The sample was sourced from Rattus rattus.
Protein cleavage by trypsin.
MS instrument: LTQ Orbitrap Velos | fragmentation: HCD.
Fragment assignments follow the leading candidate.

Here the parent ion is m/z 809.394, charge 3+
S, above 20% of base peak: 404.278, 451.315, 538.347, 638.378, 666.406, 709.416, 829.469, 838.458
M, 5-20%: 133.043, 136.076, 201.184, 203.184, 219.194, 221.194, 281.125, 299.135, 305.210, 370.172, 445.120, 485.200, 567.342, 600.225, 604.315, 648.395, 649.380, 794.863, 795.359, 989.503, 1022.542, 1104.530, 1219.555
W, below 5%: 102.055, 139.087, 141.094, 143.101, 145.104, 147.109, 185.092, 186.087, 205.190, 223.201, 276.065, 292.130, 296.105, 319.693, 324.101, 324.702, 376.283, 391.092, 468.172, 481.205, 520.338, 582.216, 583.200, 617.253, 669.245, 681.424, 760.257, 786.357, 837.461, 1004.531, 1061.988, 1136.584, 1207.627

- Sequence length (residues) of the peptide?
  16 residues in total.

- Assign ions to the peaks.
  451.315 y1 +K(itraq8) | 538.347 y2 +S | 666.406 y3 +Q | 829.469 y4 +Y | 989.503 y5 +C(cam) | 1104.530 y6 +D | 1219.555 y7 +D | 794.863 y11^2 | 404.278 b1 +(itraq8)-V | 567.342 b2 +Y | 638.378 b3 +A | 709.416 b4 +A | 838.458 b5 +E | 1022.542 b7 +PS | 1136.584 b8 +N | 1207.627 b9 +A | 520.338 y2-18 | 648.395 y3-18 | 649.380 y3-17 | 324.702 y3-18^2 | 786.357 y11-17^2 | 1004.531 b7-18 | 376.283 a1 | 681.424 a4 | 185.092 internal PS | 186.087 internal NA | 276.065 internal DC(cam) | 281.125 internal PSN-18 | 292.130 internal YQ | 296.105 internal C(cam)Y-28 | 299.135 internal PSN | 324.101 internal C(cam)Y | 370.172 internal PSNA | 391.092 internal DDC(cam) | 485.200 internal PSNAD | 600.225 internal PSNADD | 102.055 Imm-E | 133.043 Imm-C(cam) | 136.076 Imm-Y | 305.210 cleaved tag | 795.359 y11^2 iso1

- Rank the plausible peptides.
  1. (itraq8)-VYAAEPSNADDC(cam)YQSK(itraq8) (99%)

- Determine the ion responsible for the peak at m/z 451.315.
  Ion y1 is the peak at m/z 451.315: the last residue (K), charge 1+.

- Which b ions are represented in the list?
  b1, b2, b3, b4, b5, b7, b8 and b9.

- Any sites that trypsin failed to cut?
  Zero missed sites.